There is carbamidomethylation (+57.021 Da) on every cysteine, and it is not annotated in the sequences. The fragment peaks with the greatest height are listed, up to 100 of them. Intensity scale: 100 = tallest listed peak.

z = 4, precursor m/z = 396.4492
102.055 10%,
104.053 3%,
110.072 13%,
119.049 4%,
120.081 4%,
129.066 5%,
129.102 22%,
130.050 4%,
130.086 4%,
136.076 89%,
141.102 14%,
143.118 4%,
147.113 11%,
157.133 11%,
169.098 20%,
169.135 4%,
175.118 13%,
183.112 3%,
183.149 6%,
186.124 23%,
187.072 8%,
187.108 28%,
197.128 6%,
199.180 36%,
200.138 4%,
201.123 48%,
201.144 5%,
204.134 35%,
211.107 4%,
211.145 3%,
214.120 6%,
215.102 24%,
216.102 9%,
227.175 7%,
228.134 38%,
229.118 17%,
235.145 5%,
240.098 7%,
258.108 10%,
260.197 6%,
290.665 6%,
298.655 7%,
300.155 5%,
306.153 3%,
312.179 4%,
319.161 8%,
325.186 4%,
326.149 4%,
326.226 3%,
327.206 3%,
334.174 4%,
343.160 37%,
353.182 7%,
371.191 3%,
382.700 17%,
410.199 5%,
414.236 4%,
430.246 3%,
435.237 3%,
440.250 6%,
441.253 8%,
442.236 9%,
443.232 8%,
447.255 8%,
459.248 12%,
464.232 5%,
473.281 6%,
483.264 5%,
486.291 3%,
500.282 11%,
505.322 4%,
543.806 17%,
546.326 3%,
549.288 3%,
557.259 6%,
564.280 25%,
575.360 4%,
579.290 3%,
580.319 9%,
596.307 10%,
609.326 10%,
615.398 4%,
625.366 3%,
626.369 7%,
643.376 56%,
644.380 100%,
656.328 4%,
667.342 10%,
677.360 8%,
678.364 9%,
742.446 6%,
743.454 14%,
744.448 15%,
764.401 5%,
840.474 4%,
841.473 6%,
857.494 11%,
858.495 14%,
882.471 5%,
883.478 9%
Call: EQIGEVYPAHFHR
Confidence: very strong
Modifications: none | Elemental formula: C72H103N21O20 | Theoretical neutral mass: 1581.7688 Da | Error: -0.7 ppm | Bond coverage: 10 of 12 | Neutral mass: 1581.768 Da
Peak annotations:
175.12	y1
312.18	y2
459.25	y3
596.31	y4
298.66	y4²⁺
667.34	y5
334.17	y5²⁺
764.40	y6
382.70	y6²⁺
464.23	y7²⁺
258.11	b2
371.19	b3
557.26	b5
656.33	b6
240.10	b2-H2O
353.18	b3-H2O
410.20	b4-H2O
102.06	a1
300.16	IGE internal
306.15	PAH internal
110.07	imm. H
120.08	imm. F
136.08	imm. Y
Looks chimeric with: VDLNVPVKDGK, charge 3, m/z 395.23; its peaks: y1 147.11, y2 204.13, b2 215.10, y3 319.16, y4 447.26, y5 546.33, y6 643.38, y7 742.45

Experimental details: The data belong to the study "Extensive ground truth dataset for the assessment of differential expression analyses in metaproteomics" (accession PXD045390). Enzyme used for proteolysis: trypsin. The spectra come from Orbitrap Exploris 480, and fragmentation was by HCD.